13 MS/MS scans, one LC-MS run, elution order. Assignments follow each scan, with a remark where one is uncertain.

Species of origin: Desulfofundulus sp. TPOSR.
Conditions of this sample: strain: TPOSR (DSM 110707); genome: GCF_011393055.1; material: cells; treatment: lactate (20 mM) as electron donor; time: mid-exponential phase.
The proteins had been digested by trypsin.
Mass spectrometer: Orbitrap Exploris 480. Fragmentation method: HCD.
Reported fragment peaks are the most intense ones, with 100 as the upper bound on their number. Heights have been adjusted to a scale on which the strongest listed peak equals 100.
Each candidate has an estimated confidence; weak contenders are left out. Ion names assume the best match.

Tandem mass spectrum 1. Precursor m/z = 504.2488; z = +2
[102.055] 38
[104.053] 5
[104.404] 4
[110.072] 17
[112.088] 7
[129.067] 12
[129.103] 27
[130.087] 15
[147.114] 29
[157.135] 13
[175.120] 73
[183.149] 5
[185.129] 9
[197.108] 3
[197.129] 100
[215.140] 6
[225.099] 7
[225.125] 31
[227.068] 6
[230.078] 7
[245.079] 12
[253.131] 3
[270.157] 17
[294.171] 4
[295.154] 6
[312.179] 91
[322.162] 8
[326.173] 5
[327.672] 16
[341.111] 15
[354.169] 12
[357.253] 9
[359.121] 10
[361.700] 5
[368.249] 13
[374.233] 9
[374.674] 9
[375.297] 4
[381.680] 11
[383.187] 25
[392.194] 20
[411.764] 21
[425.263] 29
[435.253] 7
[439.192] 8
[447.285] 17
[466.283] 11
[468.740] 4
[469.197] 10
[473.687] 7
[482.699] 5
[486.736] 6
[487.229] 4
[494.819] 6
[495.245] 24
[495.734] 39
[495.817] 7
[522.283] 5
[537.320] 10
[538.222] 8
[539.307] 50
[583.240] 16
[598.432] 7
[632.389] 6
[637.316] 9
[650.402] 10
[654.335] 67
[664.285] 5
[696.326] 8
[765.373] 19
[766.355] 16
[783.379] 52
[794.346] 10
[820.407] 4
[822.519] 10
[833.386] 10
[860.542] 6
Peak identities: {"175.120": "y(1)", "312.179": "y(2)", "425.263": "y(3)", "539.307": "y(4)", "270.157": "y(4)++", "654.335": "y(5)", "327.672": "y(5)++", "783.379": "y(6)", "392.194": "y(6)++", "225.125": "b(2)", "354.169": "b(3)", "469.197": "b(4)", "583.240": "b(5)", "696.326": "b(6)", "833.386": "b(7)", "294.171": "y(2)-H2O", "295.154": "y(2)-NH3", "522.283": "y(4)-NH3", "637.316": "y(5)-NH3", "765.373": "y(6)-H2O", "766.355": "y(6)-NH3", "383.187": "y(6)-H2O++", "197.129": "a(2)", "326.173": "a(3)", "495.245": "parent-H2O++", "495.734": "parent-NH3++", "227.068": "ED-H2O internal", "230.078": "DN internal", "245.079": "ED internal", "341.111": "EDN-H2O internal", "359.121": "EDN internal", "102.055": "imm E", "110.072": "imm H", "112.088": "imm R-NH3"}
Possible sequences:
1) [-18.0106]-EIEDNIHR (0.75)

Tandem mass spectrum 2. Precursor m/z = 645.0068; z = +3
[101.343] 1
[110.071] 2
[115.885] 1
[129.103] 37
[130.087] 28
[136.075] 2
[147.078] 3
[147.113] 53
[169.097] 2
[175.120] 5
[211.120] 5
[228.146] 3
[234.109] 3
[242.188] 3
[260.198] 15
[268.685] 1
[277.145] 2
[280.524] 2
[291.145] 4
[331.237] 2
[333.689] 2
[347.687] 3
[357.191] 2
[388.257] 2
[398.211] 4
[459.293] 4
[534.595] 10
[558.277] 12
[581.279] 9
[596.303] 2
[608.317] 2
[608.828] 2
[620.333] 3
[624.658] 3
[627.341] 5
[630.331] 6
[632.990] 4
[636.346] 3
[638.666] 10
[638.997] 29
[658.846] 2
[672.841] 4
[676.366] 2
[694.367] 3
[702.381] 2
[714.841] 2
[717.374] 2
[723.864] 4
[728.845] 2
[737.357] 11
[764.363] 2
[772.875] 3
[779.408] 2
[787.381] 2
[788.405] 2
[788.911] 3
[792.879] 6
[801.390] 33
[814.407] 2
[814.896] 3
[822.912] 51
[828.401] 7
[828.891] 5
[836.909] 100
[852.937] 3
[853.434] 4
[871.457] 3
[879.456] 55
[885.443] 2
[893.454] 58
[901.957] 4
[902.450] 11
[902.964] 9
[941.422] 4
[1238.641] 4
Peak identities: {"147.113": "y(1)", "260.198": "y(2)", "331.237": "y(3)", "388.257": "y(4)", "459.293": "y(5)", "717.374": "y(7)", "1238.641": "y(11)", "676.366": "y(12)++", "788.405": "y(14)++", "852.937": "y(15)++", "228.146": "b(2)", "357.191": "b(3)", "581.279": "b(5)", "291.145": "b(5)++", "694.367": "b(6)", "347.687": "b(6)++", "398.211": "b(7)++", "608.317": "b(10)++", "672.841": "b(11)++", "737.357": "b(12)++", "772.875": "b(13)++", "801.390": "b(14)++", "836.909": "b(15)++", "893.454": "b(16)++", "129.103": "y(1)-H2O", "130.087": "y(1)-NH3", "242.188": "y(2)-H2O", "779.408": "y(14)-H2O++", "211.120": "b(2)-NH3", "728.845": "b(12)-NH3++", "764.363": "b(13)-NH3++", "792.879": "b(14)-NH3++", "828.401": "b(15)-NH3++", "638.666": "parent-H2O+++", "638.997": "parent-NH3+++", "110.071": "imm H", "136.075": "imm Y", "788.911": "y(14)++ isotope", "853.434": "y(15)++ isotope"}
Possible sequences:
1) ARESHLTYTREEAGALK as its M+1 isotope (0.99)
Protein: Uncharacterized conserved protein, DUF1015 family (SAMN02745219_02445, A0A1M6IWM8); Order not fixed by the main ion series: A1-R2, S4-H5, Y8-R10

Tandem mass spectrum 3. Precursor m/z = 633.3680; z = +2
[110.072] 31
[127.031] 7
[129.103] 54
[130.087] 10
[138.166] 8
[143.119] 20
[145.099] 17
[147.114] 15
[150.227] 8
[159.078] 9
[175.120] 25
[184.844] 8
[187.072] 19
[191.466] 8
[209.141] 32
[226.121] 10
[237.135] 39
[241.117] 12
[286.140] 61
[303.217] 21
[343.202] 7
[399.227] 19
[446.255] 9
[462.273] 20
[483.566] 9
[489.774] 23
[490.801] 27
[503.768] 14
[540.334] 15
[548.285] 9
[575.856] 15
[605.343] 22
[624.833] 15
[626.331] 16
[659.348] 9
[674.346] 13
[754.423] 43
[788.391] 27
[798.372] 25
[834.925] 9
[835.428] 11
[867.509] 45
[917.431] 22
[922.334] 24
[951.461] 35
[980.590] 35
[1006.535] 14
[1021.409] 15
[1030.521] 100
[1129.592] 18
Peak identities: {"147.114": "y(1)", "626.331": "y(5)", "754.423": "y(6)", "867.509": "y(7)", "980.590": "y(8)", "490.801": "y(8)++", "540.334": "y(9)++", "575.856": "y(10)++", "187.072": "b(2)", "286.140": "b(3)", "399.227": "b(4)", "1006.535": "b(9)", "503.768": "b(9)++", "129.103": "y(1)-H2O", "130.087": "y(1)-NH3", "159.078": "a(2)", "110.072": "imm H"}
Possible sequences:
1) DAVLIKDNHIK (0.99)
Specificity: one end was not made by the enzyme; Order not fixed by the main ion series: D7-H9

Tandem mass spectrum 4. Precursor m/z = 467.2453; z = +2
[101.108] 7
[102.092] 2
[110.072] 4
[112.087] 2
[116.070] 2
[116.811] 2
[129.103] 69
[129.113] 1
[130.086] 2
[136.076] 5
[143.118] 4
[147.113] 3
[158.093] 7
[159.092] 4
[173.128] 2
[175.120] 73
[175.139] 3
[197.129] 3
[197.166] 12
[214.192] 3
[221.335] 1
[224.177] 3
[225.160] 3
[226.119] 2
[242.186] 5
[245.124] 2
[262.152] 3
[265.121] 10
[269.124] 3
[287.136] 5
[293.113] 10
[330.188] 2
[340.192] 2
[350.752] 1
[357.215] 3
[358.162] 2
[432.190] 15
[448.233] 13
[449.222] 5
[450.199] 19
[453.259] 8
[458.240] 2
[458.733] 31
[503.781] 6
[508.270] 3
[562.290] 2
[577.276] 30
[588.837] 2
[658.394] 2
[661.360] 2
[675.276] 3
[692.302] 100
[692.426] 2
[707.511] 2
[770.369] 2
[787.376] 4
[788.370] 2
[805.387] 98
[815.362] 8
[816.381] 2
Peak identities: nothing assigned
Possible sequences: none found

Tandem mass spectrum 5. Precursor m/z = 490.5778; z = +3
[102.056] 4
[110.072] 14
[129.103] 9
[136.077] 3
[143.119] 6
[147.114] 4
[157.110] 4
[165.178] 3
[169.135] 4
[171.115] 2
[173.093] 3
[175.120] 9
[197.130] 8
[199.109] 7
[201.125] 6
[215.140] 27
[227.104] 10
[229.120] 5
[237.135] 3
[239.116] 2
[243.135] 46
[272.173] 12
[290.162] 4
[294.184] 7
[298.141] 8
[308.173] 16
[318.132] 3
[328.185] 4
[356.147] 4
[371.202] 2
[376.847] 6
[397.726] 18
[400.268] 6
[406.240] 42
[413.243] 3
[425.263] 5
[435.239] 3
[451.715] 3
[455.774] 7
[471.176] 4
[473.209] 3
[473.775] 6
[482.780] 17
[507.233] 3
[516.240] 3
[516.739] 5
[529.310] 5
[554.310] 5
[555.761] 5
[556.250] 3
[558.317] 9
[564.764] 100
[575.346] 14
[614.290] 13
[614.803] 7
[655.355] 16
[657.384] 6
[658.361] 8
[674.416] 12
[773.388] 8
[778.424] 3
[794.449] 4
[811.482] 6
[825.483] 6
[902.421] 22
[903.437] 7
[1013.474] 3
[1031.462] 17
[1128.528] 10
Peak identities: {"175.120": "y(1)", "272.173": "y(2)", "400.268": "y(3)", "529.310": "y(4)", "658.361": "y(5)", "773.388": "y(6)", "902.421": "y(7)", "451.715": "y(7)++", "1031.462": "y(8)", "516.240": "y(8)++", "1128.528": "y(9)", "564.764": "y(9)++", "376.847": "y(9)+++", "614.290": "y(10)++", "243.135": "b(2)", "157.110": "y(1)-H2O", "507.233": "y(8)-H2O++", "555.761": "y(9)-H2O++", "556.250": "y(9)-NH3++", "215.140": "a(2)", "169.135": "VP-CO internal", "197.130": "VP internal", "199.109": "PE-CO internal", "201.125": "EV-CO internal", "227.104": "PE internal", "229.120": "EV internal", "356.147": "PEE internal", "471.176": "PEED internal", "102.056": "imm E"}
Possible sequences:
1) IEVPEEDEEKPR (0.99)
Specificity: one end was not made by the enzyme; Order not fixed by the main ion series: I1-E2

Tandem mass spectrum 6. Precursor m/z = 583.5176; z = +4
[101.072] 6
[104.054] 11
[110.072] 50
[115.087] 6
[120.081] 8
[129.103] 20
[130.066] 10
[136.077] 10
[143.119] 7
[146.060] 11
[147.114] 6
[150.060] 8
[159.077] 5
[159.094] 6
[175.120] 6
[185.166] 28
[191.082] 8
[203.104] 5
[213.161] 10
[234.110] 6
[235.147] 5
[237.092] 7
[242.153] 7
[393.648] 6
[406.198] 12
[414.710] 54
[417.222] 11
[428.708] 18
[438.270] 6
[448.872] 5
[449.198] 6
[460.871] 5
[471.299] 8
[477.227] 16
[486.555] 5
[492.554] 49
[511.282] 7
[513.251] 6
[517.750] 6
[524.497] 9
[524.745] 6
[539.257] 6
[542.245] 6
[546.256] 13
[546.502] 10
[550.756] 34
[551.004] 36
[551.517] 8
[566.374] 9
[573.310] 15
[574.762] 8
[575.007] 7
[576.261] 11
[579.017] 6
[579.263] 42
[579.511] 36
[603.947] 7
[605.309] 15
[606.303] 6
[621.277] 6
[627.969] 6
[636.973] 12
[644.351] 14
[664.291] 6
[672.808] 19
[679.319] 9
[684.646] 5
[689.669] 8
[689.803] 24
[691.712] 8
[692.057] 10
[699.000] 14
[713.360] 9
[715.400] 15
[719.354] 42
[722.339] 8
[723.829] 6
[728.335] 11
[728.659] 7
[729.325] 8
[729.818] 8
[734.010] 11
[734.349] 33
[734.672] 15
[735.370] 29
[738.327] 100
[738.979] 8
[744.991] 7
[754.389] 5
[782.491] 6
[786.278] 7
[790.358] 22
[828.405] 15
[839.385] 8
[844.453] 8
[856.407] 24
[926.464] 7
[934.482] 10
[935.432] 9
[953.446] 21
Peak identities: {"150.060": "y(1)", "237.092": "y(2)", "786.278": "y(6)", "621.277": "y(10)++", "689.803": "y(11)++", "738.327": "y(12)++", "492.554": "y(12)+++", "576.261": "y(14)+++", "605.309": "b(5)", "719.354": "b(6)", "856.407": "b(7)", "428.708": "b(7)++", "953.446": "b(8)", "477.227": "b(8)++", "603.947": "b(15)+++", "636.973": "b(16)+++", "699.000": "b(17)+++", "729.325": "y(12)-H2O++", "729.818": "y(12)-NH3++", "839.385": "b(7)-NH3", "935.432": "b(8)-H2O", "235.147": "a(2)", "579.017": "parent-H2O++++", "579.263": "parent-NH3++++", "101.072": "imm Q", "104.054": "imm M", "110.072": "imm H", "136.077": "imm Y", "159.094": "imm W", "579.511": "parent-NH3++++ isotope"}
Possible sequences:
1) VYRGENHPHQAQKPEVWSM, carrying a calcium ion in place of two protons (+37.947 Da) at an undetermined site (0.90)
Protein: Large ribosomal subunit protein uL13 (rplM, A0A1M6GB11)

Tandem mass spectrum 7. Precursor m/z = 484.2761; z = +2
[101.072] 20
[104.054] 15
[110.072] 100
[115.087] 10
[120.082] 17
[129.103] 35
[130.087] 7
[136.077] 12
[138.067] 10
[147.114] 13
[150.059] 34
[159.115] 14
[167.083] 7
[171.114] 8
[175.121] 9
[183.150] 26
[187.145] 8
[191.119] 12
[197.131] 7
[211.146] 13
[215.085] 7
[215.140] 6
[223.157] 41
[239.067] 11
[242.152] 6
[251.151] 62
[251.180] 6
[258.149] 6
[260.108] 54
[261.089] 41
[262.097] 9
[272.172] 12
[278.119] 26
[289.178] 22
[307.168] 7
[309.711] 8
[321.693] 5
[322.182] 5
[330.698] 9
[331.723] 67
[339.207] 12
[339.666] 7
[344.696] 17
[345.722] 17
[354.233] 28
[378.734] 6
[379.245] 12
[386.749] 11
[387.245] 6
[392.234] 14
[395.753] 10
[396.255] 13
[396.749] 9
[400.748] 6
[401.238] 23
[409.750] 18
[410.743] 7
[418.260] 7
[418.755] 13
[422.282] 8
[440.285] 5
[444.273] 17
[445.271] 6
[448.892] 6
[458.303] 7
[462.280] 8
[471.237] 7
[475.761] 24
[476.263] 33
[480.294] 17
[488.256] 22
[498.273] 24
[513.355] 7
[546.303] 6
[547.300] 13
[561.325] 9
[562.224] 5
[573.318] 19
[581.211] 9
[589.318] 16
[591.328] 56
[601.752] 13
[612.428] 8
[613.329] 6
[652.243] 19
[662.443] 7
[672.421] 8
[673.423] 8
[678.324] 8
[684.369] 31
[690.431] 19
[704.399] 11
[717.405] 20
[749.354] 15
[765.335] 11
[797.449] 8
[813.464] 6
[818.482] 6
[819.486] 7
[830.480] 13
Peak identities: {"150.059": "y(1)", "278.119": "y(2)", "488.256": "y(4)", "717.405": "y(6)", "830.480": "y(7)", "251.151": "b(2)", "379.245": "b(3)", "480.294": "b(4)", "289.178": "b(5)++", "690.431": "b(6)", "345.722": "b(6)++", "818.482": "b(7)", "409.750": "b(7)++", "260.108": "y(2)-H2O", "261.089": "y(2)-NH3", "813.464": "y(7)-NH3", "462.280": "b(4)-H2O", "672.421": "b(6)-H2O", "400.748": "b(7)-H2O++", "401.238": "b(7)-NH3++", "223.157": "a(2)", "662.443": "a(6)", "475.761": "parent-NH3++", "339.207": "PLQ internal", "101.072": "imm Q", "104.054": "imm M", "110.072": "imm H"}
Possible sequences:
1) HLKTPLQM (0.99)
Specificity: one end was not made by the enzyme; Order not fixed by the main ion series: none

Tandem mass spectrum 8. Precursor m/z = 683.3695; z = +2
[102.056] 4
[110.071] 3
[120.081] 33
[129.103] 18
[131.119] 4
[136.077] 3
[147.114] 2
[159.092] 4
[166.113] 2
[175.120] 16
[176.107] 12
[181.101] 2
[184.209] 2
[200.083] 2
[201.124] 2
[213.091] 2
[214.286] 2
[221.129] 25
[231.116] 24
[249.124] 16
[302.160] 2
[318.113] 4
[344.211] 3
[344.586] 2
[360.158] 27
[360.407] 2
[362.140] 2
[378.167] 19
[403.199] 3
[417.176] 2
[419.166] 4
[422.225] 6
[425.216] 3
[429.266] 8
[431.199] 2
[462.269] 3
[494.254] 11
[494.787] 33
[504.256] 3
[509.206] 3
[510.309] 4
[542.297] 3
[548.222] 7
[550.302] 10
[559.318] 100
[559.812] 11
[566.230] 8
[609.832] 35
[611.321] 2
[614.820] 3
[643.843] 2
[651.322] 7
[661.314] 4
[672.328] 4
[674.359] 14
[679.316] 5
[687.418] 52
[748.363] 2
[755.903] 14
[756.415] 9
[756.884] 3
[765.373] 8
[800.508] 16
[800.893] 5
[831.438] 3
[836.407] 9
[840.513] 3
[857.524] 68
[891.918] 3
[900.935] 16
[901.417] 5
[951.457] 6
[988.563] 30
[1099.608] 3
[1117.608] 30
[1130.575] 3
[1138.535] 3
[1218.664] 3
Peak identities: {"175.120": "y(1)", "462.269": "y(4)", "559.318": "y(5)", "687.418": "y(6)", "344.211": "y(6)++", "800.508": "y(7)", "857.524": "y(8)", "429.266": "y(8)++", "1218.664": "y(11)", "609.832": "y(11)++", "509.206": "b(4)", "566.230": "b(5)", "679.316": "b(6)", "542.297": "y(5)-NH3", "548.222": "b(5)-H2O", "651.322": "a(6)", "674.359": "parent-H2O++", "201.124": "SI internal", "362.140": "AE[+14.0157]M[+15.9949] internal", "120.081": "imm F"}
Possible sequences:
1) FAE[+14.0157]M[+15.9949]GIKPSSIR (0.90)
Protein: Phenylacetate-coenzyme A ligase (SAMN02745219_02953, A0A1M6KRF4); Order not fixed by the main ion series: A2-M4, S9-I11

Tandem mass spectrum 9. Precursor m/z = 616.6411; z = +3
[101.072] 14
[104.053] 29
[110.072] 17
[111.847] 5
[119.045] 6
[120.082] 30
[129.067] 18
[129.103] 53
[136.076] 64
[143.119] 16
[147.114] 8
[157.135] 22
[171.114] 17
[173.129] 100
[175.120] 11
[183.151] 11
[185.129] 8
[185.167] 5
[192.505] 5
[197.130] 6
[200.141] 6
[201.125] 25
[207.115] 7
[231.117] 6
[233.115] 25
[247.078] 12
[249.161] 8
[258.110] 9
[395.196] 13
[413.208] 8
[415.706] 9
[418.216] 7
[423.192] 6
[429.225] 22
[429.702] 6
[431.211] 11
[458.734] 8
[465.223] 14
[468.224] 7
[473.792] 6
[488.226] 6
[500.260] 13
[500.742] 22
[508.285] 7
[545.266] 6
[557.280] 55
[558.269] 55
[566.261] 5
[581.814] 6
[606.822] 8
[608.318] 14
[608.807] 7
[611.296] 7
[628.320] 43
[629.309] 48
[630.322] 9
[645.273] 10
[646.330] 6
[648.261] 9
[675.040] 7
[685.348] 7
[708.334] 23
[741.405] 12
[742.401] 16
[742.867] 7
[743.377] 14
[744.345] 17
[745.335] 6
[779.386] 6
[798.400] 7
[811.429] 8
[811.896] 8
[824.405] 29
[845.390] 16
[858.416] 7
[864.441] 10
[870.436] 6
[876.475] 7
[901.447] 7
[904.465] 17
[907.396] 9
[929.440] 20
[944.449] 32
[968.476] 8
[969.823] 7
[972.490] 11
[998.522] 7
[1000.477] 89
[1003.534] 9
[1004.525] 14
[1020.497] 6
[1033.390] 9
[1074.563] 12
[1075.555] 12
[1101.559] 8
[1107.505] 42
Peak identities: {"175.120": "y(1)", "429.225": "y(4)", "500.260": "y(5)", "557.280": "y(6)", "628.320": "y(7)", "741.405": "y(8)", "904.465": "y(9)", "1003.534": "y(10)", "1074.563": "y(11)", "685.348": "y(14)++", "742.867": "y(15)++", "824.405": "y(16)++", "201.125": "b(2)", "845.390": "b(8)", "423.192": "b(8)++", "944.449": "b(9)", "1107.505": "b(10)", "646.330": "b(12)++", "611.296": "y(7)-NH3", "173.129": "a(2)", "110.072": "imm H", "136.076": "imm Y"}
Possible sequences:
1) SLYDTGHAVYLAGAGNT[-18.0106]R (0.85)
Order not fixed by the main ion series: S1-L2, T5-H7, G15-T17

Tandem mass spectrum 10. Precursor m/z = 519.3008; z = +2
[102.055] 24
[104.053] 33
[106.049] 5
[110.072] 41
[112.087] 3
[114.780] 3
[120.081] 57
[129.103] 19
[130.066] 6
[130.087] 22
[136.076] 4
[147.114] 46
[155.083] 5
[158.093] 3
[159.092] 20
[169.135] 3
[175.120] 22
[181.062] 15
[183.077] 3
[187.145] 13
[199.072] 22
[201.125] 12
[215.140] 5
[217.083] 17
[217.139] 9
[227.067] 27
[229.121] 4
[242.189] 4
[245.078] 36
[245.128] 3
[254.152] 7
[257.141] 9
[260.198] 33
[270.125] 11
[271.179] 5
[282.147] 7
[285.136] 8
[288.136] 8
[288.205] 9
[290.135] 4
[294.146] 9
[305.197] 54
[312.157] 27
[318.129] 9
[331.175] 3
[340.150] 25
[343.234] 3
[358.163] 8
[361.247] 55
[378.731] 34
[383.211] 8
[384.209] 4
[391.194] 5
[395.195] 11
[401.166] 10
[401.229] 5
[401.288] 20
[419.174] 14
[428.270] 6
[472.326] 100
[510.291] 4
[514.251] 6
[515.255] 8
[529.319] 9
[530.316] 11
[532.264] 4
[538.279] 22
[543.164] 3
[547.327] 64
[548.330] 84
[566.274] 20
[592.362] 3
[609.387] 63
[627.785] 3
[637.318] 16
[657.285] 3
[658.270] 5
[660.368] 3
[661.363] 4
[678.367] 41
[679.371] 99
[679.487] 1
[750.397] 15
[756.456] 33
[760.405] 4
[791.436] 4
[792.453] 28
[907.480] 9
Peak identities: {"175.120": "y(1)", "288.205": "y(2)", "401.288": "y(3)", "472.326": "y(4)", "609.387": "y(5)", "305.197": "y(5)++", "756.456": "y(6)", "378.731": "y(6)++", "428.270": "y(7)++", "183.077": "b(2)", "282.147": "b(3)", "566.274": "b(5)", "637.318": "b(6)", "750.397": "b(7)", "158.093": "y(1)-NH3", "271.179": "y(2)-NH3", "592.362": "y(5)-NH3", "155.083": "a(2)", "254.152": "a(3)", "538.279": "a(5)", "510.291": "parent-H2O++", "102.055": "imm E", "110.072": "imm H", "112.087": "imm R-NH3", "120.081": "imm F"}
Possible sequences:
1) [-18.0106]-EAVFHAILR (0.65)

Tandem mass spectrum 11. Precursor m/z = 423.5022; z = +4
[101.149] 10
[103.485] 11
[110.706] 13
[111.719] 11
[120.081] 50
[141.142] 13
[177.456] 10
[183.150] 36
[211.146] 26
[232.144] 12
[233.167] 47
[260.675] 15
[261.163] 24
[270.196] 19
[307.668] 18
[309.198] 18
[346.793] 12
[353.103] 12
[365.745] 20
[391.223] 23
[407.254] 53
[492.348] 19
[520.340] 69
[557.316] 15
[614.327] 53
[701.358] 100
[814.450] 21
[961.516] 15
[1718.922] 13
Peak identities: {"232.144": "y(2)", "557.316": "y(5)", "614.327": "y(6)", "307.668": "y(6)++", "701.358": "y(7)", "814.450": "y(8)", "961.516": "y(9)", "270.196": "b(2)", "407.254": "b(3)", "520.340": "b(4)", "260.675": "b(4)++", "309.198": "b(5)++", "365.745": "b(6)++", "183.150": "LP-CO internal", "211.146": "LP internal", "233.167": "LF-CO internal", "261.163": "LF internal", "120.081": "imm F"}
Possible sequences:
1) IRHLPLFLSGLT[-18.0106]EGR (0.60)
2) IRHLPLFLSGLTE[-18.0106]GR (0.30)
The site of the modification is ambiguous.
Protein: Iron-sulfur cluster-binding protein (SAMN02745219_00336, A0A1M6B7J8)

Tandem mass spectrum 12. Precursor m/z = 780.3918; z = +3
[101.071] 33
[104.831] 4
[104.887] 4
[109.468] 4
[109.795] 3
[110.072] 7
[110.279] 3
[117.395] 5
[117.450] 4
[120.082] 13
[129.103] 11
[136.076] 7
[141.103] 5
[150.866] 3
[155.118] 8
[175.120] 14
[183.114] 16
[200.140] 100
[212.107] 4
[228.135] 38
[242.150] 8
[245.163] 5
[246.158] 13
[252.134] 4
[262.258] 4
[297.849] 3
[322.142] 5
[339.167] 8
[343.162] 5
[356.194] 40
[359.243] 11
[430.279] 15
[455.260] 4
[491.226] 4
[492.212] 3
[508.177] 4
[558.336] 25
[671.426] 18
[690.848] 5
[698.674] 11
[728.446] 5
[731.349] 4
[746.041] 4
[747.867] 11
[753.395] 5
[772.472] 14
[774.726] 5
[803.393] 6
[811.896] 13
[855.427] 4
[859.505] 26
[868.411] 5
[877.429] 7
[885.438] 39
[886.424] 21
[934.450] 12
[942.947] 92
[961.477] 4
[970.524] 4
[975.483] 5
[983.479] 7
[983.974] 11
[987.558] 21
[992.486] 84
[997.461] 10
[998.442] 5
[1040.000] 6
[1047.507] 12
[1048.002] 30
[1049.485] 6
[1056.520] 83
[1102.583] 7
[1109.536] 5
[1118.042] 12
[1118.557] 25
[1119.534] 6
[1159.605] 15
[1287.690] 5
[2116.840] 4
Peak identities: nothing assigned
Possible sequences: none found

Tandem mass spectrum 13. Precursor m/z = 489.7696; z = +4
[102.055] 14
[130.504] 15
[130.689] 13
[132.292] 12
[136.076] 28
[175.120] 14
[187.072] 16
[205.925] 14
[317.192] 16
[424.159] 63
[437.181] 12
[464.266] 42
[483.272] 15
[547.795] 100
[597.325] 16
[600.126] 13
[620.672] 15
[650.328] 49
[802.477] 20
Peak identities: {"175.120": "y(1)", "317.192": "y(3)", "650.328": "y(6)", "464.266": "b(4)", "802.477": "b(8)", "483.272": "b(9)++", "547.795": "b(10)++", "597.325": "b(11)++", "187.072": "GE internal", "102.055": "imm E", "136.076": "imm Y"}
Possible sequences:
1) VAHRPGALYEVLGEFAAR (0.90)
Protein: Prephenate dehydratase (SAMN02745219_00385, A0A1M6BC41); Specificity: one end was not made by the enzyme; Order not fixed by the main ion series: V1-R4, P5-L8, G13-F15